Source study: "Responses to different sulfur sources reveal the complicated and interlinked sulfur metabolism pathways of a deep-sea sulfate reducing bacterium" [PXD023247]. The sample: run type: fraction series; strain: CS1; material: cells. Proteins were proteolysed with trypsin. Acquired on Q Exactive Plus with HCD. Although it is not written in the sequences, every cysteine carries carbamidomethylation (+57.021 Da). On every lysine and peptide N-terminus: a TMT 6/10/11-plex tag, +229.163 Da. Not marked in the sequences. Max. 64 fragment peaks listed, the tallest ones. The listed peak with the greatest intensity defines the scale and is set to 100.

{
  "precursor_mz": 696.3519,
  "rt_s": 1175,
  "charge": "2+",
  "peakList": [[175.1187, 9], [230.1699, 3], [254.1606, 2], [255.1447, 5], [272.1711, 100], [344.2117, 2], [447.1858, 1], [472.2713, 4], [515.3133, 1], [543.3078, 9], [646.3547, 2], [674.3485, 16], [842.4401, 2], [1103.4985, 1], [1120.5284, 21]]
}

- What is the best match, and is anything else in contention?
  NQAMPAYDPR
ID confidence: high
Next best: -

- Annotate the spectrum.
  y1	175.1187
cleaved tag	230.1699
y2-H2O	254.1606
y2-NH3	255.1447
y2	272.1711
b1	344.2117
int(PAYD)	447.1858
b2	472.2713
a3	515.3133
b3	543.3078
a4	646.3547
b4	674.3485
b6	842.4401
b8-NH3	1103.4985
b8	1120.5284

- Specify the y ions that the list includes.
  y1 and y2.

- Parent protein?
  Aldehyde ferredoxin oxidoreductase (DQK91_14670, A0A6P1ZDK1), residues 417 to 426.

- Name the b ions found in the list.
  b1, b2, b3, b4, b6 and b8.

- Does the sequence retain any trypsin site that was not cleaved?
  No missed cleavages.